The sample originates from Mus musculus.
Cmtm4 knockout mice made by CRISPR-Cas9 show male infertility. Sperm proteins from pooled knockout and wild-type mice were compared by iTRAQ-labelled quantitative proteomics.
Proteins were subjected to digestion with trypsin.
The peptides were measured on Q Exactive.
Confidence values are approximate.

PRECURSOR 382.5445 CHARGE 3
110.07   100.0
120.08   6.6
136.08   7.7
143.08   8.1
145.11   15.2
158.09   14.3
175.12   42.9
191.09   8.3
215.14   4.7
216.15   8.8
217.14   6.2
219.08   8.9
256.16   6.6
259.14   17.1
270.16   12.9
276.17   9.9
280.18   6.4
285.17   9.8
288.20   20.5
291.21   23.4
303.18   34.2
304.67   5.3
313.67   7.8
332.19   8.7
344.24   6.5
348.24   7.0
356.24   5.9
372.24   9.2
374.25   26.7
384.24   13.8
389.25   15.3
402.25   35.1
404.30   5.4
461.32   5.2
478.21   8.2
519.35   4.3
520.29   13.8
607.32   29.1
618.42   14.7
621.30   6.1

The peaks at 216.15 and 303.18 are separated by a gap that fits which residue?
The peaks are 87.03 apart, matching serine (S) with residue mass 87.03.

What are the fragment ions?
110.07 immonium H | 145.11 tag ion | 158.09 y1-17 | 175.12 y1 | 191.09 int. SM-28 | 215.14 int. IT | 216.15 b1 | 219.08 int. SM | 259.14 y2-17 | 270.16 b4^2 | 276.17 y2 | 285.17 b2-18 | 303.18 b2 | 304.67 b5-18^2 | 313.67 b5^2 | 374.25 a3 | 384.24 b3-18 | 389.25 y3 | 402.25 b3 | 520.29 y4 | 607.32 y5

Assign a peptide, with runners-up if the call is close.
[iTRAQ4plex]-ASVHSMITR, 99%

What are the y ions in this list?
y1, y2, y3, y4 and y5.

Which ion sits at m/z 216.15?
m/z: 216.15 | Ion: b1 | Description: the first residue (A), charge 1+

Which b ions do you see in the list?
b1, b2, b3, b4 and b5.

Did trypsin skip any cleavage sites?
Zero.